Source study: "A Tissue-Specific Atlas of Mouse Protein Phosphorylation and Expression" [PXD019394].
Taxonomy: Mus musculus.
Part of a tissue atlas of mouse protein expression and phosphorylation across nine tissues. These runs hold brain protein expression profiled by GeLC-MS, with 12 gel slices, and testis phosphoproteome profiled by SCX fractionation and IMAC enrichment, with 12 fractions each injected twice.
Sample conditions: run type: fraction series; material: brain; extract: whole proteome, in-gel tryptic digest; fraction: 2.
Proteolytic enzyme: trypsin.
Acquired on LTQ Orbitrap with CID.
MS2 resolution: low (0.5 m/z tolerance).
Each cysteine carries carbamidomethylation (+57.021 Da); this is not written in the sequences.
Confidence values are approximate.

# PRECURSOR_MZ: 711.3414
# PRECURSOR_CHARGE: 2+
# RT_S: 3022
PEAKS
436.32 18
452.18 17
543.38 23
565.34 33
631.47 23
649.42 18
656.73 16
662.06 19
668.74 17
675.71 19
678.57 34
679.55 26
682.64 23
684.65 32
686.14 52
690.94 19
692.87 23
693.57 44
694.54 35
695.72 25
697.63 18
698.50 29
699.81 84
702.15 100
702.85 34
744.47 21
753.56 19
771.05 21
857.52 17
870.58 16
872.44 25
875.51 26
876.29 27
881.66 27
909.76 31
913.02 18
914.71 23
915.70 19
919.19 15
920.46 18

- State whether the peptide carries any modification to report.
  Modifications to report: none.

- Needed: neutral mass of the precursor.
  1420.668 Da, obtained as 2 × (m/z − 1.00728).

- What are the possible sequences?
  VLCEELLETCR
Confidence in the match: 0.99

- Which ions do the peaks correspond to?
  [(436.32, "y3"), (565.34, "y4"), (631.47, "b5"), (662.06, "y10^2"), (678.57, "y5"), (702.15, "precursor-18^2"), (744.47, "b6"), (857.52, "b7"), (920.46, "y7")]

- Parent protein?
  Zinc finger FYVE domain-containing protein 26 (Zfyve26, Q5DU37), residues 232 to 242.

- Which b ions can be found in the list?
  b5, b6 and b7.

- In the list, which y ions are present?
  y3, y4, y5, y7 and y10.

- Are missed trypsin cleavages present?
  Missed sites: 0.